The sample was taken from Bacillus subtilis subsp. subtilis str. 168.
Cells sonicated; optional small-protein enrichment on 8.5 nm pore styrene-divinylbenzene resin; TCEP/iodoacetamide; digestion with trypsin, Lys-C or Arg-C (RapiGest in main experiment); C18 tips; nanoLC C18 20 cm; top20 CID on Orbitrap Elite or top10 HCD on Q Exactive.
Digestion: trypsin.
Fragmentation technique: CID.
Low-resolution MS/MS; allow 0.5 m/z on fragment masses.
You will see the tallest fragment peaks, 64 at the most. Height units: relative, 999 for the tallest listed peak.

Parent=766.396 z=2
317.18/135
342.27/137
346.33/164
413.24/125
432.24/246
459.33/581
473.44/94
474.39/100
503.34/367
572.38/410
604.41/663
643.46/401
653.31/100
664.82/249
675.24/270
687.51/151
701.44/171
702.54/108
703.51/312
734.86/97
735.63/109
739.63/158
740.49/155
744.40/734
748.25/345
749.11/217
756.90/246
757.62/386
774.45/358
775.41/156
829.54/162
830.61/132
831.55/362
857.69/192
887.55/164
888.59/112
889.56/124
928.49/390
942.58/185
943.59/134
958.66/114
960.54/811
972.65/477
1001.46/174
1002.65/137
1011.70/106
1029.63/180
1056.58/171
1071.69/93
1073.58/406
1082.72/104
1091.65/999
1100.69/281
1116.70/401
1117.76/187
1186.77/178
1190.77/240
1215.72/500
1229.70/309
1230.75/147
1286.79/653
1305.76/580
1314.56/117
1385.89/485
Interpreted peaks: [(346.33, "y3+ +QAK"), (459.33, "y4+ +L"), (572.38, "y5+ +I"), (643.46, "y6+ +A"), (744.40, "y7+ +T"), (857.69, "y8+ +I"), (972.65, "y9+ +D"), (1100.69, "y10+ +Q"), (1215.72, "y11+ +D"), (1286.79, "y12+ +A"), (317.18, "b3+ +[+57.0215]-GMA"), (432.24, "b4+ +D"), (675.24, "b6+ +QD"), (889.56, "b8+ +IT"), (960.54, "b9+ +A"), (1073.58, "b10+ +I"), (1186.77, "b11+ +L"), (1314.56, "b12+ +Q"), (1082.72, "y10-H2O+"), (1056.58, "b10-NH3+"), (757.62, "precursor-H2O++")]
Assignment: [+57.0215]-GMADQDITAILQAK
Match confidence: 65%
Other contenders: GM[+57.0215]ADQDITAILQAK 5%